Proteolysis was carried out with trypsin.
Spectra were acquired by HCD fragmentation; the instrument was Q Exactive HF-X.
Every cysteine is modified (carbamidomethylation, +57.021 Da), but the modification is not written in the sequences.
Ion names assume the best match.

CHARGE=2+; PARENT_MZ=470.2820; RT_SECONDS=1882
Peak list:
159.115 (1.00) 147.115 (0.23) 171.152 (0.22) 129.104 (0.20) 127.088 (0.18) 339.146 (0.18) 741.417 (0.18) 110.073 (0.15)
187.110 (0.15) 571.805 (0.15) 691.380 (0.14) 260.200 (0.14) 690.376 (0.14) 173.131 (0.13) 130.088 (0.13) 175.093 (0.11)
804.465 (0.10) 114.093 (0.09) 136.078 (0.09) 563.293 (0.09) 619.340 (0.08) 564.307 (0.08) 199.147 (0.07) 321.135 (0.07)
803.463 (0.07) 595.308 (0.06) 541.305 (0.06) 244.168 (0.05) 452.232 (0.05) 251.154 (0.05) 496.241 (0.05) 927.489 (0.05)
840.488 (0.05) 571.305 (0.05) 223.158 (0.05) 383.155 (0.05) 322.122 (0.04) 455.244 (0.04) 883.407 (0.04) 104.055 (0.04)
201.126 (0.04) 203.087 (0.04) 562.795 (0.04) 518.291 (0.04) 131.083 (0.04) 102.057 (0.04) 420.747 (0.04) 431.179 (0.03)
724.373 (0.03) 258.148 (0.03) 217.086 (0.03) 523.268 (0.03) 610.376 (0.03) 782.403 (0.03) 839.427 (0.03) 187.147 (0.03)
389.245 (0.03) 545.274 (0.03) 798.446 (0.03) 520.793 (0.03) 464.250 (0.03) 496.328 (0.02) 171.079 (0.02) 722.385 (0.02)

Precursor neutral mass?
The calculation (m/z − 1.00728) × 2 returns 938.549 Da.

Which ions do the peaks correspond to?
104.055: M immonium, 110.073: H immonium, 129.104: y1-H2O, 130.088: y1-NH3, 147.115: y1, 171.152: a2, 199.147: b2, 383.155: int. MNH, 420.747: y7 2+, 496.241: int. MNHL, 496.328: y4, 610.376: y5, 741.417: y6, 840.488: y7

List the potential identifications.
- VVMNHLVK, probability 98%

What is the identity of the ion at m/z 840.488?
m/z 840.488: y7, the last 7 residues (VMNHLVK), charge 1+.

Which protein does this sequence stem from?
Glycoside hydrolase family 1 protein (CKN69_05800, A0A2R8A347, Carnobacterium divergens), residues 267 to 274.

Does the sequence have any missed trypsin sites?
No site was missed.

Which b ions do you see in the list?
b2.